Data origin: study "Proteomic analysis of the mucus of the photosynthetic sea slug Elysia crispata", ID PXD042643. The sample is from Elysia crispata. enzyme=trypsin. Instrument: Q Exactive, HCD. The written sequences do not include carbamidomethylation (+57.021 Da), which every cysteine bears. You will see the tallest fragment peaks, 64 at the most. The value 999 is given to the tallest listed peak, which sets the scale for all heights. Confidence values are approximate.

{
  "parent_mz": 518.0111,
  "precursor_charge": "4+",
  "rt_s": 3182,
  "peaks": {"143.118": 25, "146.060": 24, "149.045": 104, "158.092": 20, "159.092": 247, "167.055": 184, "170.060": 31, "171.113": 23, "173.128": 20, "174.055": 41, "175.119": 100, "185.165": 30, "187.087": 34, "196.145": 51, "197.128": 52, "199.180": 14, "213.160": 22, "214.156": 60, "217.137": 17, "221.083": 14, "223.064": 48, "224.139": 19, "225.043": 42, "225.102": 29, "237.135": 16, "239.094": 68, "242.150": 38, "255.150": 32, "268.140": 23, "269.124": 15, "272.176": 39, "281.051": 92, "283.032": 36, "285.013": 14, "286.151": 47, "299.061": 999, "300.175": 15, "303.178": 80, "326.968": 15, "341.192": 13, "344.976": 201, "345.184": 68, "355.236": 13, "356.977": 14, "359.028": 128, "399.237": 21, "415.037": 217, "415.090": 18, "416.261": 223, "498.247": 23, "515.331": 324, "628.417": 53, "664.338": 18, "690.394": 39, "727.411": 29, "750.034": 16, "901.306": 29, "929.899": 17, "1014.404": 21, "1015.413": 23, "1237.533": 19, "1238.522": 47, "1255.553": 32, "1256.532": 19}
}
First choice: QILCDTHTDGGGWIVLQR
Conf.: 0.90
Lower-ranked matches: nothing close
Chemical formula: C89H141N27O28S
Theoretical neutral mass: 2068.0160 Da
Mass error: -0.3 ppm
Explained intensity: 31%
Residues whose order the peaks leave open: Q1-I2, C4-G12
Labelled peaks:
mz,ion
158.092,y1-NH3
159.092,imm W
175.119,y1
214.156,a2
224.139,b2-H2O
242.150,b2
286.151,y2-NH3
303.178,y2
355.236,b3
399.237,y3-NH3
416.261,y3
515.331,y4
628.417,y5
1237.533,b12-H2O
1238.522,b12-NH3
1255.553,b12